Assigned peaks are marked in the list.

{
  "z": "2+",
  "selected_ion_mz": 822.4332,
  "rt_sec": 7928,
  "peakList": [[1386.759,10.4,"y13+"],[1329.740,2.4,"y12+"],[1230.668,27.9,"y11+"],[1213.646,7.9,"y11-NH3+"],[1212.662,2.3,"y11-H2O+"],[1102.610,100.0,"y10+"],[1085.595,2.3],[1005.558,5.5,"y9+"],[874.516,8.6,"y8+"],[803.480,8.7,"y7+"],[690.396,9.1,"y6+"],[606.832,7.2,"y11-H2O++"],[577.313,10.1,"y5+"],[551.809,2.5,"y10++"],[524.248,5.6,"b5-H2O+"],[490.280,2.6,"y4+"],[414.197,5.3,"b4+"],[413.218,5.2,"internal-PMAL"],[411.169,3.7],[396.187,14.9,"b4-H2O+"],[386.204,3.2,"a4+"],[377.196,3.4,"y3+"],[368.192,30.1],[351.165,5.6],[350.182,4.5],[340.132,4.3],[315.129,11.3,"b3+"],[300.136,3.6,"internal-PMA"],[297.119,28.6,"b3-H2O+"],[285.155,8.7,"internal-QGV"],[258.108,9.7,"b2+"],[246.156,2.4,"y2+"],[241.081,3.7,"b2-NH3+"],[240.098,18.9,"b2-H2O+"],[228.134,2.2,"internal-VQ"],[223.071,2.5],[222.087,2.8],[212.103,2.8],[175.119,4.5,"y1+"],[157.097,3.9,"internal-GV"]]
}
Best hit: EQGVQPMALLSLMAR - near certain
Mods: none
Molecular formula: C70H122N20O21S2
Monoisotopic mass: 1642.8535 Da
Explained intensity: 85%
Bonds covered: 13 of 14
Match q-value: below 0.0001
Protein match: Glutamate--tRNA ligase 1 (gltX1, Q5LWB2)
Position in protein: 256-270
Taxon: Ruegeria pomeroyi
Order not shown by the fragments: E1-Q2

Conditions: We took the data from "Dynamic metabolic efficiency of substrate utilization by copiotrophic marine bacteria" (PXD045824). Species listed for the study: Alteromonas macleodii and Ruegeria pomeroyi DSS-3. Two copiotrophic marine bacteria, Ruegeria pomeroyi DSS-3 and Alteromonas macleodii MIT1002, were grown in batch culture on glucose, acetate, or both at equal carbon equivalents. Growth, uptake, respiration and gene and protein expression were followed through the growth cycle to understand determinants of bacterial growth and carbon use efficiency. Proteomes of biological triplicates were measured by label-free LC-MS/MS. Protein digestion was performed with trypsin. MS instrument: Orbitrap Fusion.